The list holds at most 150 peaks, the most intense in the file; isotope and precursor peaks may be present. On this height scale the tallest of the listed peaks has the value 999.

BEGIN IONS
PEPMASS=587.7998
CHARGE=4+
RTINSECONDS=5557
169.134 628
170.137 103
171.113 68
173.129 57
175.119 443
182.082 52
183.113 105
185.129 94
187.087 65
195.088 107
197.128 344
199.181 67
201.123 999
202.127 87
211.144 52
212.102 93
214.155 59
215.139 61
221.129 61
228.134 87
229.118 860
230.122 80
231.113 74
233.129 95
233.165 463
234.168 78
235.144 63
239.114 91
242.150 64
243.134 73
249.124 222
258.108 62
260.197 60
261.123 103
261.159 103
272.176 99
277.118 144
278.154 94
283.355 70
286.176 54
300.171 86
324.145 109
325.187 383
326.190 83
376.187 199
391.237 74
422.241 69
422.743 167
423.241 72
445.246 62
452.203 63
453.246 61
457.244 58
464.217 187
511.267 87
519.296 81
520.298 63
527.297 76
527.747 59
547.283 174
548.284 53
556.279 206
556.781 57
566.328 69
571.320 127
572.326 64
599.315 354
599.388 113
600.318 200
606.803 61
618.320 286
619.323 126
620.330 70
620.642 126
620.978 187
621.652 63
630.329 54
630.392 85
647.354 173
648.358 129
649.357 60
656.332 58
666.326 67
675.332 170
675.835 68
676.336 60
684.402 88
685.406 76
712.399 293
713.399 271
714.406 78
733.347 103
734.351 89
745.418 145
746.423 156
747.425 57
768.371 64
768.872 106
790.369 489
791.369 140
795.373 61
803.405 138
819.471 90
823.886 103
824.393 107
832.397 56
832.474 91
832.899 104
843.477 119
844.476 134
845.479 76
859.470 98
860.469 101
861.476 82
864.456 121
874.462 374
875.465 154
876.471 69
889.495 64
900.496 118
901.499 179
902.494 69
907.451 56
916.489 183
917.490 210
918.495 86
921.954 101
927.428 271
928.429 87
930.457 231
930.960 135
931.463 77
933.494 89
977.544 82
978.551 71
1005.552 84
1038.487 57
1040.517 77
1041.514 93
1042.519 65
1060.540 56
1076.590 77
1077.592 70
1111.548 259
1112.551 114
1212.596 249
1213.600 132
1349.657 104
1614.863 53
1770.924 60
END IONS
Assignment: VEFLPVQWHTALHGDATGVDR, confident, 99%
Molecular formula: C106H158N30O31; Backbone bonds with an ion: 15 of 20; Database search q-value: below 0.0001; Taxon: Dicentrarchus labrax; Precursor neutral mass: 2347.170 Da; Order not shown by the fragments: V1-E2, P5-V6, T17-D20
Labelled peaks: 175.119 is y1, 201.123 is a2, 202.127 is a2 M+1, 229.118 is b2, 230.122 is b2 M+1, 286.176 is int. TAL, 325.187 is int. PVQ, 326.190 is int. PVQ M+1, 376.187 is b3, 452.203 is int. QWH, 464.217 is y9++, 511.267 is int. PVQW, 547.283 is y5, 548.284 is y5 M+1, 556.279 is y11++, 556.781 is y11++ M+1, 606.803 is y12++, 618.320 is y6, 619.323 is y6 M+1, 620.330 is y6 M+2, 620.642 is y17+++, 620.978 is y17+++ M+1, 666.326 is y13-H2O++, 675.332 is y13++, 675.835 is y13++ M+1, 676.336 is y13++ M+2, 733.347 is y7, 734.351 is y7 M+1, 768.371 is y14++, 768.872 is y14++ M+1, 790.369 is y8, 791.369 is y8 M+1, 823.886 is y15-NH3++, 824.393 is y15-NH3++ M+1, 832.397 is y15++, 832.899 is y15++ M+1, 921.954 is y17-NH3++, 927.428 is y9, 928.429 is y9 M+1, 930.457 is y17++, 930.960 is y17++ M+1, 931.463 is y17++ M+2, 1040.517 is y10, 1041.514 is y10 M+1, 1042.519 is y10 M+2, 1060.540 is y19++, 1111.548 is y11, 1112.551 is y11 M+1, 1212.596 is y12, 1213.600 is y12 M+1, 1349.657 is y13

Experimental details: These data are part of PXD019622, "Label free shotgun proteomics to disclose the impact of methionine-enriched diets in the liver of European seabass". Origin (species): Dicentrarchus labrax. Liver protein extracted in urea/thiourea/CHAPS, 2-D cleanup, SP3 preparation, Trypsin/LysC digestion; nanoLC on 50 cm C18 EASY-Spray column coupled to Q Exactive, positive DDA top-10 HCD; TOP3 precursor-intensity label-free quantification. Sample details: material: liver; time: 85 days of feeding. The protease used was trypsin. The mass spectrometer used for acquisition was Q Exactive.